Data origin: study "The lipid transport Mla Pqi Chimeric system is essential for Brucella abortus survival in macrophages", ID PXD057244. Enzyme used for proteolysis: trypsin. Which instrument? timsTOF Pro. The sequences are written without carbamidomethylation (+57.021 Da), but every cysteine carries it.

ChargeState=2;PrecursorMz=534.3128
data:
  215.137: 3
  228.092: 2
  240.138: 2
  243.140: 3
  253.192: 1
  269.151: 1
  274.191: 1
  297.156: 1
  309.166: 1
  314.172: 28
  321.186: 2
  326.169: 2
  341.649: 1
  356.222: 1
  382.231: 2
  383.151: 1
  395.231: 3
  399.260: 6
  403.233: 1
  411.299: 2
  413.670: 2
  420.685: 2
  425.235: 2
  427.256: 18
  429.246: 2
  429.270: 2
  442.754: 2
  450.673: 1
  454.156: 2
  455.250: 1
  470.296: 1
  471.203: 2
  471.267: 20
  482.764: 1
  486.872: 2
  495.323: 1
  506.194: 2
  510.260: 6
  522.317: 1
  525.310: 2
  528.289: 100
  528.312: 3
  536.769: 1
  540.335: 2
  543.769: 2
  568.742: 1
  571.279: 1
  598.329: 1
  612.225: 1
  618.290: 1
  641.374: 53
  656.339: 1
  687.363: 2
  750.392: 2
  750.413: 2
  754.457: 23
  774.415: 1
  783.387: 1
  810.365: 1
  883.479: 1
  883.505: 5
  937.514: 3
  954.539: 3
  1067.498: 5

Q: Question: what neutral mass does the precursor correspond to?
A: 1066.611 Da, the result of (m/z minus 1.00728) times 2.

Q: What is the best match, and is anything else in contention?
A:
1) LAELIGPAAGR - 99%

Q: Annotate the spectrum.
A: [(471.267, "y5"), (528.289, "y6"), (641.374, "y7"), (321.186, "y7²⁺"), (754.457, "y8"), (883.505, "y9"), (954.539, "y10"), (314.172, "b3"), (427.256, "b4"), (540.335, "b5"), (937.514, "y10-NH3"), (399.260, "a4"), (525.310, "precursor-H2O²⁺"), (297.156, "int. GPAA")]

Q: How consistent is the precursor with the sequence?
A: Expected m/z 534.3140; deviation -2.3 ppm.